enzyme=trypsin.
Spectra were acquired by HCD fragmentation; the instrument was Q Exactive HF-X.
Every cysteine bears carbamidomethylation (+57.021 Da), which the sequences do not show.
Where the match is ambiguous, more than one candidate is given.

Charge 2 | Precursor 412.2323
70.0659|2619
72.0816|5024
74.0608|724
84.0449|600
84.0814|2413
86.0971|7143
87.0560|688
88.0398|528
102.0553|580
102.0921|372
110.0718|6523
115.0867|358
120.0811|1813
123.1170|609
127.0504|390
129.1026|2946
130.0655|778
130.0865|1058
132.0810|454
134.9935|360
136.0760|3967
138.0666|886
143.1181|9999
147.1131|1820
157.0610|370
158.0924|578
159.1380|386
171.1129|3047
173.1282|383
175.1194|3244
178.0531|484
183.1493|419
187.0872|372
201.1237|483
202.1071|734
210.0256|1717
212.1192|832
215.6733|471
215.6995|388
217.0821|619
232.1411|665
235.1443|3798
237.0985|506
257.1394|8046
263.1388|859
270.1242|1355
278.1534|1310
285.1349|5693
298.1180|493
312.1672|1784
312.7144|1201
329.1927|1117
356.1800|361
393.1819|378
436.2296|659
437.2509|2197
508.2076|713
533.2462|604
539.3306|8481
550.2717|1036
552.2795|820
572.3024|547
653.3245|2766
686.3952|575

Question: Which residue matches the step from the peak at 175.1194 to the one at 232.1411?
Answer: Delta = 57.0217; match: glycine (G) (residue mass 57.0215).

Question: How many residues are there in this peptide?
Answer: Length: 7 residues.

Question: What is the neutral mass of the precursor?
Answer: Multiplying (m/z − 1.00728) by 2 gives a neutral mass of 822.450 Da.

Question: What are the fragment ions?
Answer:
  175.1194 y1 +R
  232.1411 y2 +G
  329.1927 y3 +P
  539.3306 y5 +PL
  686.3952 y6 +F
  285.1349 b2 +HF
  158.0924 y1-NH3
  312.1672 y3-NH3
  257.1394 a2
  70.0659 imm(P)
  86.0971 imm(L/I)
  110.0718 imm(H)
  120.0811 imm(F)

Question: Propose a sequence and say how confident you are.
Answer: HFPLPGR (prob. 99%)

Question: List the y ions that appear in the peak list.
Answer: y1, y2, y3, y5 and y6.